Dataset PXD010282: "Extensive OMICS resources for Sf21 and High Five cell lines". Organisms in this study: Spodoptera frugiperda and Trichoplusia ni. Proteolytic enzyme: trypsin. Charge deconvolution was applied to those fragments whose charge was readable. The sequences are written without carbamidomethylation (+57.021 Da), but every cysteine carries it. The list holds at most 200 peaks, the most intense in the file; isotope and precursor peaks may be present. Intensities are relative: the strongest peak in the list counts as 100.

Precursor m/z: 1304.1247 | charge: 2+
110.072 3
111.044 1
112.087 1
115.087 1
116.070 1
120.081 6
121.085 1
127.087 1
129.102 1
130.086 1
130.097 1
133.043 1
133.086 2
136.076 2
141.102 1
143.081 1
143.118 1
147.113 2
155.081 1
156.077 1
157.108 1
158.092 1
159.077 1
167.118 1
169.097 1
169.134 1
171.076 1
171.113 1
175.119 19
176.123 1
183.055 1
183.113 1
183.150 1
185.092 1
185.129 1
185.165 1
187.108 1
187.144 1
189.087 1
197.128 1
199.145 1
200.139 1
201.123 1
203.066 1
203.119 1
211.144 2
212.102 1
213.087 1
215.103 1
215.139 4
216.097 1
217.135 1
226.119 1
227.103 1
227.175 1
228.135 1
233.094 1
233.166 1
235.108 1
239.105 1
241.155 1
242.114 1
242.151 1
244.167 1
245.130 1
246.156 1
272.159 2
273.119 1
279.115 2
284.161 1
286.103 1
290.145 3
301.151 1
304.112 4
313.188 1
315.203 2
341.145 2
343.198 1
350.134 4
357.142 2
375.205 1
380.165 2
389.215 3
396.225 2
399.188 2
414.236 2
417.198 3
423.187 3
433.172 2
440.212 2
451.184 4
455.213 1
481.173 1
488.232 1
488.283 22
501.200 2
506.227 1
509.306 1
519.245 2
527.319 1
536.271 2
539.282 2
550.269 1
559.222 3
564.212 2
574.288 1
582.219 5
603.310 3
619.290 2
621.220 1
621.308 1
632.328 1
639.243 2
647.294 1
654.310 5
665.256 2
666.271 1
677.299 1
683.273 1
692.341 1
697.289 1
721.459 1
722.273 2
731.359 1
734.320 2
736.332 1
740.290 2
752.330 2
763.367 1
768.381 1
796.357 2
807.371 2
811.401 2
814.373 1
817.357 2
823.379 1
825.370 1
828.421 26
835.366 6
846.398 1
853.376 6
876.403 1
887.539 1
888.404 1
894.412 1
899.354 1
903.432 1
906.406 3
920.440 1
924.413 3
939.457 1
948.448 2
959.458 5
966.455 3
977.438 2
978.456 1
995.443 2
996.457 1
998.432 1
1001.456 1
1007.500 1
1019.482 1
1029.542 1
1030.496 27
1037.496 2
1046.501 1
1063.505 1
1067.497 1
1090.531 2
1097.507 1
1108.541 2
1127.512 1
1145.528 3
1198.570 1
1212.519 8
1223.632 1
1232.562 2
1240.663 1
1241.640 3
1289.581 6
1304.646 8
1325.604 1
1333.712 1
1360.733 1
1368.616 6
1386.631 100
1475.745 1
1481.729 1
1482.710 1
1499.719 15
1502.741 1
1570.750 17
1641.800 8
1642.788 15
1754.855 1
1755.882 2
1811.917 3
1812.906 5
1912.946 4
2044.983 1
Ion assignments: Imm-R-NH3 at 112.087, internal AA-CO at 115.087, Imm-F at 120.081, Imm-F 13C at 121.085, internal PG-CO at 127.087, internal AA at 143.081, internal GI-CO at 143.118, internal PG at 155.081, y1-H2O at 157.108, y1-NH3 at 158.092, internal TG at 159.077, internal TS-H2O at 171.076, internal GI at 171.113, y1 at 175.119, y1 13C at 176.123, internal LP-CO at 183.150, internal IA at 185.129, internal DV-CO at 187.108, a2 at 187.144, internal TS at 189.087, b2-H2O at 197.128, internal VV at 199.145, internal SD at 203.066, internal LP at 211.144, internal DV at 215.103, b2 at 215.139, internal PQ at 226.119, internal MT at 233.094, internal PGS at 242.114, internal GIA at 242.151, internal TGI at 272.159, y2-NH3 at 273.119, internal FM at 279.115, b3-H2O at 284.161, internal TSD-H2O at 286.103, y2 at 290.145, internal TSD at 304.112, internal GIAA at 313.188, internal PQD at 341.145, internal TGIA at 343.198, internal SDF at 350.134, internal PGSD at 357.142, internal FMT at 380.165, y3 at 389.215, b4-H2O at 399.188, b4 at 417.198, internal PQDV at 440.212, internal TSDF at 451.184, internal SDFM at 481.173, y4 at 488.283, internal PQDVV at 539.282, internal PGSDAM at 559.222, y5 at 603.310, internal PQDVVD at 654.310, b6-H2O at 677.299, b7 at 796.357, y7-NH3 at 811.401, y7 at 828.421, b8-H2O at 835.366, b8 at 853.376, b9-H2O at 948.448, y8 at 959.458, b9 at 966.455, b10-H2O at 1019.482, y9 at 1030.496, b10 at 1037.496, b11-H2O at 1090.531, b11 at 1108.541, y10-H2O at 1127.512, y10 at 1145.528, y11 at 1232.562, y12 at 1289.581, y13-H2O at 1368.616, y13 at 1386.631, y14 at 1499.719, y15 at 1570.750, y16 at 1641.800, y19 at 1912.946
Suggested sequence: ITSDFMTGIAALPGSDAMPQDVVDR
Posterior probability: 99%
Modified residues: none
Elemental formula: C111H179N29O39S2
Theoretical neutral mass: 2606.2356 Da
Precursor mass error: -0.3 ppm
Explained intensity: 69%
Precursor neutral mass: 2606.235 Da
Cleavage: one end was not made by the enzyme
Order not fixed by the main ion series: I1-T2, S3-D4, F5-M6, P19-Q20